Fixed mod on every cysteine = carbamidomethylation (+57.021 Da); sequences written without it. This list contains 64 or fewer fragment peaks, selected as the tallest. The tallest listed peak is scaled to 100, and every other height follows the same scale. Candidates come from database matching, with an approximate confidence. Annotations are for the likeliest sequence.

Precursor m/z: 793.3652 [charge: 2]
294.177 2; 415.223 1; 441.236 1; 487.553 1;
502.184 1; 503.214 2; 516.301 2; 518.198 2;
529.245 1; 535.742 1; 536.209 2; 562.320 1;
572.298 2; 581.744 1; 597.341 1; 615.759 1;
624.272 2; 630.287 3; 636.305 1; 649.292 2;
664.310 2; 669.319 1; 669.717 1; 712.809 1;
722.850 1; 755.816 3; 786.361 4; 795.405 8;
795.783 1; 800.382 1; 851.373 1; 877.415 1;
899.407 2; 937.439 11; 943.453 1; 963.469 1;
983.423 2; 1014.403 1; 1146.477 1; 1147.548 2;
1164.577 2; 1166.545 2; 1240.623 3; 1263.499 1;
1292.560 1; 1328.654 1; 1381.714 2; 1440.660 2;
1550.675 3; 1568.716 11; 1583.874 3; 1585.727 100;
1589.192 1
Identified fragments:
- y2 +FK, 294.177
- y4 +MF, 572.298
- y6 +NN, 800.382
- y7 +H, 937.439
- y9 +NI, 1164.577
- y10++ +Y, 664.310
- b5, 536.209
- b6 +I, 649.292
- b7 +H, 786.361
- b11, 1292.560
- y5-NH3, 669.319
- y9-NH3, 1147.548
- b5-H2O, 518.198
- precursor, 1585.727
Proposed peptide: SGNYNIHNNMFFK - 99%
Backbone bonds with an ion: 7 of 12
Organism: Flavobacterium johnsoniae
Observed mass: 1584.716 Da

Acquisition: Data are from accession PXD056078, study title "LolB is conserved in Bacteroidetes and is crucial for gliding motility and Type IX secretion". The specimen is from Flavobacterium johnsoniae. Outer membrane fractions of Flavobacterium johnsoniae wild type and lolA1 or lolB1 deletion strains grown in rich CYE medium were compared by label-free proteomics. The aim was to see which outer membrane proteins and lipoproteins, especially gliding and Type IX secretion components, depend on LolA1 and LolB1. The proteins were cleaved with trypsin. Note that the instrument was timsTOF Pro.